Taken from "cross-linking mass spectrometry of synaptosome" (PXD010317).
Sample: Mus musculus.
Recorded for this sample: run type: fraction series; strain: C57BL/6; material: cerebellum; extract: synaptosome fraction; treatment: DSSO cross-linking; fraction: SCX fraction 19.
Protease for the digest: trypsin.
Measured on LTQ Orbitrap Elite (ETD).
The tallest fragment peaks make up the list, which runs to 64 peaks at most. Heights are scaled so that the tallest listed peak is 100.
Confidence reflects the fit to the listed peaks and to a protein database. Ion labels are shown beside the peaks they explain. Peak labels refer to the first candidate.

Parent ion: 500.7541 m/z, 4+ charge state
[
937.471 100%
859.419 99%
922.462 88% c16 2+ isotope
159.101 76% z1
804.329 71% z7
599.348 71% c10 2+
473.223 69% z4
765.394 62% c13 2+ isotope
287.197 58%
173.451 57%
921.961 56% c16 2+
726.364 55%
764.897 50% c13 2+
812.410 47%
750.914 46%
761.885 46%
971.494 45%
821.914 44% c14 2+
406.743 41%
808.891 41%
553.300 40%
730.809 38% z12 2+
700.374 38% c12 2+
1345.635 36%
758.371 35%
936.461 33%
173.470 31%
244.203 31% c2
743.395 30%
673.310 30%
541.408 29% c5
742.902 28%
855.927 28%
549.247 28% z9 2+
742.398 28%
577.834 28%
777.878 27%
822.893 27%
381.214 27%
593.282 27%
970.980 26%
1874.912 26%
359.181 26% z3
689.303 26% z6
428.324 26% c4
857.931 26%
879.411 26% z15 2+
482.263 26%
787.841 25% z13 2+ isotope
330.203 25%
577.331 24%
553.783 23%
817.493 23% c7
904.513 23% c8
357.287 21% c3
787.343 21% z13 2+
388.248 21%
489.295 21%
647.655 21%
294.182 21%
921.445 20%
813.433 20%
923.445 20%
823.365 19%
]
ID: LLLAIM(ox)ESRHDSENAER (probable) or LLLALM(ox)ESRHDSENAER (unlikely)
Leucine and isoleucine cannot be told apart here.
Calculated mass: 1998.9793 Da
Precursor error: +4.0 ppm
Explained intensity: 40%
Measured neutral mass: 1998.987 Da
Residues whose order the peaks leave open: M6-E7, R9-H10, A15-E16